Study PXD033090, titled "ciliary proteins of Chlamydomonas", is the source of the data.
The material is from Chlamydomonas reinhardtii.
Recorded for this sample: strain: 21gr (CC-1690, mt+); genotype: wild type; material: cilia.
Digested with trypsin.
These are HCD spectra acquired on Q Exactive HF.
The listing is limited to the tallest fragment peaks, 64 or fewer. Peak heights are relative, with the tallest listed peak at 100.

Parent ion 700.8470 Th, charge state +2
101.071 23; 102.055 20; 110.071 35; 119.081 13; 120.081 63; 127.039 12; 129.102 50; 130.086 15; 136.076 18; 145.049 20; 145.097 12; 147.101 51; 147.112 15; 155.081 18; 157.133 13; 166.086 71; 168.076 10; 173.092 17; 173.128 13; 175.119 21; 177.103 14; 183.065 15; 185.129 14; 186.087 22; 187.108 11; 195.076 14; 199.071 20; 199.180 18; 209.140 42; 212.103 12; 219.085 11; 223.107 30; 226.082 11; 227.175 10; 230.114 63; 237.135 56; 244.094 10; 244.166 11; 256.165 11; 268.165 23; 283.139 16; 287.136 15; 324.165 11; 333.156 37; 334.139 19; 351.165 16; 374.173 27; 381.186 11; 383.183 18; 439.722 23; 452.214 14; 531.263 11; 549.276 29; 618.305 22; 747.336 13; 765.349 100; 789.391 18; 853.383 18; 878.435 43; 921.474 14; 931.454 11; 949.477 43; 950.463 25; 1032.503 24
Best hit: HVSGPASELATQGF [99%]
Theoretical neutral mass: 1399.6732 Da
Share of listed intensity explained: 68%
Backbone bonds with an ion: 10 of 13
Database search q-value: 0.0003
Taxon: Chlamydomonas reinhardtii
Observed mass: 1399.679 Da
Order not shown by the fragments: H1-V2, P5-A6, S7-E8
Fragment matches: 101.071 -> Q immonium; 102.055 -> E immonium; 110.071 -> H immonium; 120.081 -> F immonium; 145.097 -> int AT-CO; 155.081 -> int GP; 157.133 -> int LA-CO; 166.086 -> y1; 173.092 -> int AT; 185.129 -> int LA; 186.087 -> int QG; 187.108 -> int VS; 209.140 -> a2; 212.103 -> int TQ-H2O; 223.107 -> y2; 230.114 -> int TQ; 237.135 -> b2; 287.136 -> int TQG; 324.165 -> b3; 333.156 -> y3-H2O; 334.139 -> y3-NH3; 351.165 -> y3; 374.173 -> b8-H2O^2; 381.186 -> b4; 383.183 -> b8^2; 439.722 -> b9^2; 452.214 -> y4; 531.263 -> b6-H2O; 549.276 -> b6; 618.305 -> b13^2; 747.336 -> b8-H2O; 765.349 -> b8; 878.435 -> b9; 921.474 -> a10; 931.454 -> b10-H2O; 949.477 -> b10; 1032.503 -> b11-H2O